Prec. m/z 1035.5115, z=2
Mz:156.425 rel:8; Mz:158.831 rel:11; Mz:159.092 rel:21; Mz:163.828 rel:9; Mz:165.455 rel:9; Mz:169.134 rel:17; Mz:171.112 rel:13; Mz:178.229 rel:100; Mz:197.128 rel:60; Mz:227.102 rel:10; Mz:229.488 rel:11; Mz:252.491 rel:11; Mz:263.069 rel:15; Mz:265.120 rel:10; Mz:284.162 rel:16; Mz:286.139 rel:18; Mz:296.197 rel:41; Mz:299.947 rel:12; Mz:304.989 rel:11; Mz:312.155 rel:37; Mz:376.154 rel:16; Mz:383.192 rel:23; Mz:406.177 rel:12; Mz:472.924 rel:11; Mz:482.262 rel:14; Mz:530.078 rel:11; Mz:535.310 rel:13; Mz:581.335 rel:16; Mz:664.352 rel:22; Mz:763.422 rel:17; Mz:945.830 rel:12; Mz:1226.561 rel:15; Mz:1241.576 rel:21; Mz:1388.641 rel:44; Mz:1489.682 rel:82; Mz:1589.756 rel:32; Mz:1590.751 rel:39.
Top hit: VADPVVTFC[+45.9877]ETVVETSSLK
Confidence: 99%
Competing matches: none close
PTMs: methylthio (MMTS) blocking on C9
Chemical formula: C90H148N20O31S2
Calculated mass: 2069.0061 Da
Error: +1.1 ppm
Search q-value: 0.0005
Order not shown by the fragments: V1-A2, C9-V12, T15-K19
Fragment annotation:
171.11: b2
286.14: b3
296.20: int(PVV)
312.16: int(DPV)
383.19: b4
482.26: b5
535.31: y5
581.34: b6
664.35: y6
763.42: y7
1241.58: y11
1388.64: y12
1489.68: y13

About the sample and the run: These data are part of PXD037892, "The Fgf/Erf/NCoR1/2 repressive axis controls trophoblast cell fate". Sample source (organism): Mus musculus. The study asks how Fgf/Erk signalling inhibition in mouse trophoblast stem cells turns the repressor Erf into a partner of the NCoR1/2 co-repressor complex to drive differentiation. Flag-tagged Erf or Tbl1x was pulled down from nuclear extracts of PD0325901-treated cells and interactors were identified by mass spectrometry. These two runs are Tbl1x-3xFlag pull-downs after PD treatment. Experimental condition: strain: TSGFP trophoblast stem cell line; material: trophoblast stem cells; genotype: Tbl1x-3xFlag overexpression; treatment: PD0325901; dose: 3 µM; extract: anti-FLAG co-immunoprecipitation of nuclear extract, on-bead digest; method: Orbitrap Fusion Lumos. Cleaved with trypsin. The data were collected using HCD fragmentation.